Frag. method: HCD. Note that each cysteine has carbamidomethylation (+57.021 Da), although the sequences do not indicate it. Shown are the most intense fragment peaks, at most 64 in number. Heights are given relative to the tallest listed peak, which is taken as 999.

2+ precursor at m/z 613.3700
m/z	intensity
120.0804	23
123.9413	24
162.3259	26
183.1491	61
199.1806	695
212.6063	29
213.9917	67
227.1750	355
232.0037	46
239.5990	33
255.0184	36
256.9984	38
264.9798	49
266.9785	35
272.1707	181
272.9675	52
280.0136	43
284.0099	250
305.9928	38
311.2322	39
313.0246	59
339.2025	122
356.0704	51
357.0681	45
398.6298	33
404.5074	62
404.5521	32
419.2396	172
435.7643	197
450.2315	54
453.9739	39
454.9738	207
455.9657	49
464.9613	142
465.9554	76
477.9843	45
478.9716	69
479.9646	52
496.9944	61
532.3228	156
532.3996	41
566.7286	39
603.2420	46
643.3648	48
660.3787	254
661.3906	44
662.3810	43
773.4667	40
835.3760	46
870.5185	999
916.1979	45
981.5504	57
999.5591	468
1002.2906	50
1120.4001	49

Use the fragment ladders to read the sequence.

For the precursor at m/z 613.3700 in charge state 2+, the neutral mass is 1224.725 Da.

For the y series, read from the C-terminus and start from water plus a proton (19.018):
y2 272.1707: +253.1529 = a gap that fits P + R (order open)
y3 419.2396: +147.0689 = F
y4 532.3228: +113.0832 = L/I
y5 660.3787: +128.0559 = Q
y6 773.4667: +113.0880 = L/I
y7 870.5185: +97.0518 = P
y8 999.5591: +129.0406 = E
Between the last y ion and the whole peptide (MH+): 226.17 = a mass that would fit L/I + L/I

These steps get as far as (226.17 Da)EPLQLF(253.1529 Da), leaving the gaps open. L stands for leucine or isoleucine, which have the same mass.

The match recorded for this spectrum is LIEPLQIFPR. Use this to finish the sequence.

Gap 226.17 -> LI (226.168)
Gap 253.1529 -> PR (253.154)
Calculated mass 1224.723 Da; observed 1224.725 Da.

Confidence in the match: 0.99
Assignments: 120.0804 F immonium | 199.1806 a2 | 227.1750 b2 | 272.1707 y2 | 339.2025 internal-PLQ | 419.2396 y3 | 435.7643 y7^2 | 532.3228 y4 | 660.3787 y5 | 773.4667 y6 | 870.5185 y7 | 981.5504 y8-H2O | 999.5591 y8